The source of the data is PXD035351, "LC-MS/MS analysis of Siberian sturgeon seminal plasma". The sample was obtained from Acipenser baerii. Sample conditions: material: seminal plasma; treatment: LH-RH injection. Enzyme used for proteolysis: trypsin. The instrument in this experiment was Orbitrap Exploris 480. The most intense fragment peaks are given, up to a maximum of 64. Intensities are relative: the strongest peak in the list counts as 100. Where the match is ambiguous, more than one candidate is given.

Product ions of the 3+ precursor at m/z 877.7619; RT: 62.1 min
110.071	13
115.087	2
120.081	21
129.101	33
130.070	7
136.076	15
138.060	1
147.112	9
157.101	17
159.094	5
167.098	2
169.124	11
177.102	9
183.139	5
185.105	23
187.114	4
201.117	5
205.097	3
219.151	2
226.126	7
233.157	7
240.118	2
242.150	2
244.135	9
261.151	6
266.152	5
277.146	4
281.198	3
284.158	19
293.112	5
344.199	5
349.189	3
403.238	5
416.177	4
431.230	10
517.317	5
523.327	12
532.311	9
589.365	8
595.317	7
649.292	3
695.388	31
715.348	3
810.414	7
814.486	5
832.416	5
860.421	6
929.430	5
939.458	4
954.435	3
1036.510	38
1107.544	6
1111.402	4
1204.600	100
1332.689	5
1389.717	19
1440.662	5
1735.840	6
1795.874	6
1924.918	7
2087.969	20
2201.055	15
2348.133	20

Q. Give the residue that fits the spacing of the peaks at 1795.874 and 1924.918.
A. Measured gap 129.044 versus residue mass 129.043: a match to glutamate (E).

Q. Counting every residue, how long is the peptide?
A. Residues: 22.

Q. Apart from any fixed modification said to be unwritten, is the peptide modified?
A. No, none.

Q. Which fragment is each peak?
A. y5 (695.388) | y6 +D (810.414) | y7 +E (939.458) | y8 +P (1036.510) | y9 +A (1107.544) | y10 +P (1204.600) | y11 +K (1332.689) | y12 +G (1389.717) | y15 +DQY (1795.874) | y16 +E (1924.918) | y17 +Y (2087.969) | y18 +L (2201.055) | y19 +F (2348.133) | b3 +SPV (284.158) | b4 +F (431.230) | y14-NH3^2 (832.416) | y16-NH3^2 (954.435) | b3-H2O (266.152) | internal-YE (293.112) | internal-PVF (344.199) | internal-YGK (349.189) | Imm-F (120.081) | Imm-Y (136.076)

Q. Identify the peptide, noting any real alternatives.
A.
1. SPVFLYEDQYGKPAPEDYPLFR (very high, 99%)

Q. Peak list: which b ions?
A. b3 and b4.

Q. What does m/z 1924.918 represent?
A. m/z 1924.918, ion y16, the last 16 residues (EDQYGKPAPEDYPLFR), charge 1+.

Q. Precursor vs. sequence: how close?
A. The m/z calculates to 877.7637, so the error is -2.1 ppm.